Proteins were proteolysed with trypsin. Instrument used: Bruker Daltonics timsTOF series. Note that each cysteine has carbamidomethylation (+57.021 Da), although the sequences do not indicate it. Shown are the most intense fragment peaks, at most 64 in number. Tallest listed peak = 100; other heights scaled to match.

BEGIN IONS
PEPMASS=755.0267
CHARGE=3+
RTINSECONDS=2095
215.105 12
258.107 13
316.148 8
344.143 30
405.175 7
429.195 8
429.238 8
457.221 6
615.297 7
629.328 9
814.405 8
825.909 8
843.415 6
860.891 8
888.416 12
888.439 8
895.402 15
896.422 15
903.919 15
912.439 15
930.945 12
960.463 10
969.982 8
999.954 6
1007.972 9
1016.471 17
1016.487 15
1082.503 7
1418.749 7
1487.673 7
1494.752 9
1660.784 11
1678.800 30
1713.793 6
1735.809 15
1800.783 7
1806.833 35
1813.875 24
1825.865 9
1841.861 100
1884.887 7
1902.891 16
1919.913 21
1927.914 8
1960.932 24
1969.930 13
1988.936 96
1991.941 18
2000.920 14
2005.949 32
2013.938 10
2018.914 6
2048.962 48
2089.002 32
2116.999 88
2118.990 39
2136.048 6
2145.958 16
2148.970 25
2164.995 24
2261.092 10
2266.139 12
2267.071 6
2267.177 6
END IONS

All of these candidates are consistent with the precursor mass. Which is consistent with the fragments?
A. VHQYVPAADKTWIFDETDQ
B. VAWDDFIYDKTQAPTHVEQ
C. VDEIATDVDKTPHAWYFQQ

Option C.

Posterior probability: 0.99
Labelled peaks: y14 at 1735.809, y15 at 1806.833, y15²⁺ at 903.919, y16 at 1919.913, y16²⁺ at 960.463, y17 at 2048.962, y18²⁺ at 1082.503, b2 at 215.105, b3 at 344.143, b4 at 457.221, b8 at 843.415, b15 at 1678.800, b16 at 1841.861, b17 at 1988.936, b18 at 2116.999, y2-NH3 at 258.107, y3-NH3 at 405.175, y15-NH3²⁺ at 895.402, y16-NH3 at 1902.891, y17-NH3²⁺ at 1016.471, y18-H2O at 2145.958, b15-H2O at 1660.784, b16-H2O²⁺ at 912.439, a3 at 316.148, a16 at 1813.875, a17 at 1960.932, a18 at 2089.002, internal-DEIA at 429.195